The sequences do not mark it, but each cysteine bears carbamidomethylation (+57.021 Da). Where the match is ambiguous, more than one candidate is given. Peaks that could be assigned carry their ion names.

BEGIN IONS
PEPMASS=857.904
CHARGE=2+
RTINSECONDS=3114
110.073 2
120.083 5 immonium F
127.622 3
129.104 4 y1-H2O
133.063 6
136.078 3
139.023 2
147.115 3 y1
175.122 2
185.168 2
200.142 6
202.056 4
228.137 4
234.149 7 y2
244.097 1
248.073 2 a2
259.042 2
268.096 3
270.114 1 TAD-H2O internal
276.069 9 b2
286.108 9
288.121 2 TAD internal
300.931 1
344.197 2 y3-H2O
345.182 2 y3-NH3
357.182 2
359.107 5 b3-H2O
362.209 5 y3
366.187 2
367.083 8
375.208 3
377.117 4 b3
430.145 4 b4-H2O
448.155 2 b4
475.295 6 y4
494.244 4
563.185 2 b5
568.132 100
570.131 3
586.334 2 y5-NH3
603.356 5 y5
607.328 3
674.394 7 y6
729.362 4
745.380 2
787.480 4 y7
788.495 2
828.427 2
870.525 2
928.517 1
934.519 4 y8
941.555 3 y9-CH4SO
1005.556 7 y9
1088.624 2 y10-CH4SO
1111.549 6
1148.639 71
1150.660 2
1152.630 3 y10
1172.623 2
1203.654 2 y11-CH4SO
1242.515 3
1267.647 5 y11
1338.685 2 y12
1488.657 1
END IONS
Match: DCTADFAM(ox)LAQLQSK
ID confidence: 0.99
Modified residues: oxidation on M8; Formula: C71H115N19O26S2; Calculated monoisotopic mass: 1713.7702 Da; Backbone bonds with an ion: 13 of 14; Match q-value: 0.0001; Organism: Brochothrix thermosphacta; Observed mass: 1713.793 Da; Stretches of unproven order: D1-C2

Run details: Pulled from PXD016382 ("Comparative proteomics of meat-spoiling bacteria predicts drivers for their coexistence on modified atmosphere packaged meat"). Sample details: material: bacterial cells; medium: meat simulation medium; time: exponential growth phase. Protease used: trypsin. Fragmentation was carried out by HCD, with Q Exactive HF-X as the instrument.